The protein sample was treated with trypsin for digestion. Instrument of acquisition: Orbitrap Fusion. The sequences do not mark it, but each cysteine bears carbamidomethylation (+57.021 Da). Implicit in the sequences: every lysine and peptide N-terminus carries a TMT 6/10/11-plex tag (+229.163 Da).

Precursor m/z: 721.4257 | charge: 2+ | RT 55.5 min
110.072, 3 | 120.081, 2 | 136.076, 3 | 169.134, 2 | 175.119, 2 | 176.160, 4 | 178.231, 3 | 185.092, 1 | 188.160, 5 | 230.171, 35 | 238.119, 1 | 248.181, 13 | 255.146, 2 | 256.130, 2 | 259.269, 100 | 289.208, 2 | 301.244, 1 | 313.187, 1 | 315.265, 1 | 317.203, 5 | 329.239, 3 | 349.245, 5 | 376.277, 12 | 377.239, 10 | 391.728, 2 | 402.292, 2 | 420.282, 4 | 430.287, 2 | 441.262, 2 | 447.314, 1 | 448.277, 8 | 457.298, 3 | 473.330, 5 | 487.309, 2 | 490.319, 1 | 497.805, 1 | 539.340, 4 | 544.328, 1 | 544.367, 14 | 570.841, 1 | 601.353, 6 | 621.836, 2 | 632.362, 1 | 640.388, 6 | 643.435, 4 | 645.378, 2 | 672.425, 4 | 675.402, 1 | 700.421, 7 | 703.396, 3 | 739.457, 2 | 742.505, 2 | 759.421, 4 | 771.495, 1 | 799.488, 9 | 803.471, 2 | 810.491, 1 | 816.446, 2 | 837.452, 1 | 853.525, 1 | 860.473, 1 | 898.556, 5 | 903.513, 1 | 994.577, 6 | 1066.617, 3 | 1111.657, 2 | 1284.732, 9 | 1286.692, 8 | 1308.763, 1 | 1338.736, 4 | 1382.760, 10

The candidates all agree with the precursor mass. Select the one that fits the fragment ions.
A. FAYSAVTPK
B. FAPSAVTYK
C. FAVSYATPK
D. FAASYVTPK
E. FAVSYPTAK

Option B. Matched b and y ions: 5 for A, 11 for B, 5 for C, 5 for D and 5 for E.

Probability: 0.99
Peak labels: y1 376.28 | y2 539.34 | y3 640.39 | y4 739.46 | y5 810.49 | y7 994.58 | b1 377.24 | b2 448.28 | b4 632.36 | b5 703.40 | b7 903.51 | a1 349.25 | a2 420.28 | a5 675.40 | imm(F) 120.08 | imm(Y) 136.08 | whole tag 230.17